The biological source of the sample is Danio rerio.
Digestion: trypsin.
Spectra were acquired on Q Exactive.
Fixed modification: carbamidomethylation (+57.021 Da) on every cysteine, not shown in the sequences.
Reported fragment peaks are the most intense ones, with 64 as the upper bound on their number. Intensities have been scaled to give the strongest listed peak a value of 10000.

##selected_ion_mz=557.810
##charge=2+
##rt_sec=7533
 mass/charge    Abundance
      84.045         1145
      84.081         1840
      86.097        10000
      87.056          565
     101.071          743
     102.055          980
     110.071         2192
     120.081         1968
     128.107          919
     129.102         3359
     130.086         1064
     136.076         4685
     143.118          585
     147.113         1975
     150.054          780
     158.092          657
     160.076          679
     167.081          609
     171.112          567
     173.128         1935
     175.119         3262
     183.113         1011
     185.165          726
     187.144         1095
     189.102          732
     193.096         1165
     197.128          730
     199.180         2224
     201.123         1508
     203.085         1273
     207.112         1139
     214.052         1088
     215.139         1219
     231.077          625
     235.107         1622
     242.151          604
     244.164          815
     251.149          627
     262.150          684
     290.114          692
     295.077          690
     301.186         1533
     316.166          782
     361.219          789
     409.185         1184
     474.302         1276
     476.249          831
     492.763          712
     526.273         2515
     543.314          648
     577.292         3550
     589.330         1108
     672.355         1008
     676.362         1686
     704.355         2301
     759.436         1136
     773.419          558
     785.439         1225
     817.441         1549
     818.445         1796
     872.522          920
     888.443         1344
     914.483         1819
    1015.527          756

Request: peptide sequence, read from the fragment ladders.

At charge 2+, a precursor m/z of 557.810 gives a neutral mass of 1113.605 Da.

The y ladder begins at 19.018 (water plus a proton) and is read from the C-terminus:
y1 147.113: +128.095 = K
y2 244.164: +97.051 = P
y3 301.186: +57.022 = G
y5 543.314: +242.128 = possibly E + L/I, or K + N
y6 672.355: +129.041 = E
y7 785.439: +113.084 = L/I
y8 914.483: +129.044 = E
y9 1015.527: +101.044 = T
Last y ion to MH+: 99.09 = V

So far the sequence reads VTELE[242.128 Da]GPK, with masses in place of the unread parts. Mass does not tell L from I, so L stands for either.

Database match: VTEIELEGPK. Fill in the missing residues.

LE accounts for the 242.128 gap (calc. 242.127).
The peptide's calculated mass is 1113.592 Da.

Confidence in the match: highly likely
Labelled peaks: imm L/I at 86.10; y1-H2O at 129.10; y1 at 147.11; a2 at 173.13; imm K-NH3 at 84.08; y8 at 914.48; y3 at 301.19; b2 at 201.12; y7 at 785.44; imm E-H2O at 84.05; y1-NH3 at 130.09; b2-H2O at 183.11; y6 at 672.36; imm E at 102.06; y2 at 244.16; y9 at 1015.53; y5 at 543.31